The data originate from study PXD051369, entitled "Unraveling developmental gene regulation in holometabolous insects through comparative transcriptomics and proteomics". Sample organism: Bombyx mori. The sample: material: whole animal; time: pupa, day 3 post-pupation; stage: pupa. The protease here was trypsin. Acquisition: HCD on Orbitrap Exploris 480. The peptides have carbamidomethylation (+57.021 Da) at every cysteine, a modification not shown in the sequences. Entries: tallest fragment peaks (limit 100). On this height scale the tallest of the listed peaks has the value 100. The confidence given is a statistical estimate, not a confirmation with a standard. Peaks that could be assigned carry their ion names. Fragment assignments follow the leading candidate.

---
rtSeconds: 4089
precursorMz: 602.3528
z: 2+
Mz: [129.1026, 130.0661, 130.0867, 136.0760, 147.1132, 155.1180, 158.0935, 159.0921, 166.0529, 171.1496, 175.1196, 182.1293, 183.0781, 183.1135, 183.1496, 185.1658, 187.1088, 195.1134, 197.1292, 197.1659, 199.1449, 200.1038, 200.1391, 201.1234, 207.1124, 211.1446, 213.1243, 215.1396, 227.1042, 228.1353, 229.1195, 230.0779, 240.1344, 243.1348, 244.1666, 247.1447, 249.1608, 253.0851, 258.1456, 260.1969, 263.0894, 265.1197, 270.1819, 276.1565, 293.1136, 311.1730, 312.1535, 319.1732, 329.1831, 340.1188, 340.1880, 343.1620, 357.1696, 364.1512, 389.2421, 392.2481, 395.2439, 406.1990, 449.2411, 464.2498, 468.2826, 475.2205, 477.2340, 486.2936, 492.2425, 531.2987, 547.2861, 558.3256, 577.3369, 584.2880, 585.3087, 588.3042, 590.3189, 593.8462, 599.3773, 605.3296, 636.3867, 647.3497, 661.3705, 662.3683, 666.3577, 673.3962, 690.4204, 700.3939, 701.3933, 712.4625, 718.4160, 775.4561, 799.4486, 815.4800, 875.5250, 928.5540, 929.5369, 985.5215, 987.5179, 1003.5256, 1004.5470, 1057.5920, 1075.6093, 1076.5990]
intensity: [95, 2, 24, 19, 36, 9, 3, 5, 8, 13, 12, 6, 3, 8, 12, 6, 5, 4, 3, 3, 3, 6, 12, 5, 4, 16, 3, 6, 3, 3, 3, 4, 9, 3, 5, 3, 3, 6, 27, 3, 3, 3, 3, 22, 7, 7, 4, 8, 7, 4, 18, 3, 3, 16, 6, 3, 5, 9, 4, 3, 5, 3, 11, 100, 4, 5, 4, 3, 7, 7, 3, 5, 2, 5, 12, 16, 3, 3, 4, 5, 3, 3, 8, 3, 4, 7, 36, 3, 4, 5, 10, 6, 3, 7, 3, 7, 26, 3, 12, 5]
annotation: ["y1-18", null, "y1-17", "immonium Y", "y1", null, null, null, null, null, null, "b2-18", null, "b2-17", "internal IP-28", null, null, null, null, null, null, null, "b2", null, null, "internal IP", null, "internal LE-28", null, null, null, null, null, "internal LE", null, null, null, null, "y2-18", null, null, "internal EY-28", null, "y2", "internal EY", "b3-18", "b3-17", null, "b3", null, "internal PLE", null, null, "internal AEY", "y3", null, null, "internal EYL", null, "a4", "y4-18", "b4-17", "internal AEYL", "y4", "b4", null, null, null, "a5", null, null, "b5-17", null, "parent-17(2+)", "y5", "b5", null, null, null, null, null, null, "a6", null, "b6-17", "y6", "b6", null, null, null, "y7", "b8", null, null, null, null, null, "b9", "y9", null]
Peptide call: KAEYLIPLEK
Match probability: 0.99
Next best: none
Modified residues: none | Molecular formula: C57H94N12O16 | Calculated monoisotopic mass: 1202.6911 Da | Error: -0.0 ppm | Matched intensity: 69% | Observed mass: 1202.691 Da